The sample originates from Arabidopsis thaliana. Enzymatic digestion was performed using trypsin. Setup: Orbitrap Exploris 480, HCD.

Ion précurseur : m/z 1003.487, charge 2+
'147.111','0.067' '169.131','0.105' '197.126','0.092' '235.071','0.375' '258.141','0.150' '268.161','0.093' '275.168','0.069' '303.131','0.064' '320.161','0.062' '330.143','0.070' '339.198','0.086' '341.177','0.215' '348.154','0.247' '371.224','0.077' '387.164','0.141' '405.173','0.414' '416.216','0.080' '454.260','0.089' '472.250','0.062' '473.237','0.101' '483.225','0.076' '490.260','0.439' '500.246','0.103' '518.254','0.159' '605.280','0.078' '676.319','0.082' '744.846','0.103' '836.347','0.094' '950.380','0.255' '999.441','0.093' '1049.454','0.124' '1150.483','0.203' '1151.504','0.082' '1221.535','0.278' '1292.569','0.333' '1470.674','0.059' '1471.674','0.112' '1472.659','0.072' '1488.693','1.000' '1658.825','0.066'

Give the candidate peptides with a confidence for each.
M[Oxidation]SLGLPVAATVNC[Carbamidomethyl]ADNTGAK
Estimated confidence: 0.99

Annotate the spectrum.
{"147.111": "y1", "275.168": "y3", "490.260": "y5", "605.280": "y6", "676.319": "y7", "836.347": "y8", "950.380": "y9", "1049.454": "y10", "1221.535": "y12", "1292.569": "y13", "1488.693": "y15", "744.846": "y15++", "235.071": "b2", "348.154": "b3", "405.173": "b4", "518.254": "b5", "258.141": "y3-NH3", "472.250": "y5-H2O", "1470.674": "y15-H2O", "1471.674": "y15-NH3", "330.143": "b3-H2O", "341.177": "b4-CH4SO", "387.164": "b4-H2O", "454.260": "b5-CH4SO", "500.246": "b5-H2O", "320.161": "a3", "169.131": "internal-PV-CO", "197.126": "internal-PV", "268.161": "internal-GLP", "339.198": "internal-PVAA", "371.224": "internal-SLGL"}

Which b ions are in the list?
b2, b3, b4 and b5.